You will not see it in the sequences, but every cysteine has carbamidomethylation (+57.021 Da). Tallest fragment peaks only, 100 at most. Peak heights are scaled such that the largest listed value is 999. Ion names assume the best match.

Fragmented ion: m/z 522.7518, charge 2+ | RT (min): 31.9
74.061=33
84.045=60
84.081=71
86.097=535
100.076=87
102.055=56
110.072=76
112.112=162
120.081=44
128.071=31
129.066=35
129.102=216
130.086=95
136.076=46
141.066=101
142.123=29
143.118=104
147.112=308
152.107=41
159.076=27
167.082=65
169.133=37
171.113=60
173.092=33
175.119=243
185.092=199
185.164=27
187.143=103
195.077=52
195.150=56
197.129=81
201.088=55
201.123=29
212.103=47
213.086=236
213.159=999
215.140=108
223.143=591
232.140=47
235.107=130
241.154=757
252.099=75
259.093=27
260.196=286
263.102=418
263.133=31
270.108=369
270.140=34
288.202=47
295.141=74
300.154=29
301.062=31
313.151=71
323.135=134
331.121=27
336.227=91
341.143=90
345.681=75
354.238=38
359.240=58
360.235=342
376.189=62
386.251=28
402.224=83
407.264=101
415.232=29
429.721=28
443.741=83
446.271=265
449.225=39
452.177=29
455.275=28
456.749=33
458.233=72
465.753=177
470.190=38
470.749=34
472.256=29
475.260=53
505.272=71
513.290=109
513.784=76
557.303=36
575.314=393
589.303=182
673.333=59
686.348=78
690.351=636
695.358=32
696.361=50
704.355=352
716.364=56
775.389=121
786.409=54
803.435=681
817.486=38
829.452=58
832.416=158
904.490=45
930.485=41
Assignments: y1 (175.119); y2 (288.202); y3 (359.240); y4 (446.271); y5 (575.314); y6 (704.355); y7 (775.389); y8 (832.416); b2 (213.086); b3 (270.108); b4 (341.143); b5 (470.190); y5-18 (557.303); y6-18 (686.348); b2-18 (195.077); b3-18 (252.099); b4-18 (323.135); b5-18 (452.177); a1 (128.071); a2 (185.092); a4 (313.151); immonium E-18 (84.045); immonium L/I (86.097); immonium E (102.055)
Proposed sequence: [Delta:H(2)C(2)]-EGGAEESAIR 55%
Observed mass: 1043.489 Da

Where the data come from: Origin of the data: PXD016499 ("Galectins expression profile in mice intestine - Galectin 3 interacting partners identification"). The specimen is from Mus musculus. Recorded for this sample: strain: C57BL/6; material: jejunum enterocytes. Digested with trypsin. Frag. method: HCD.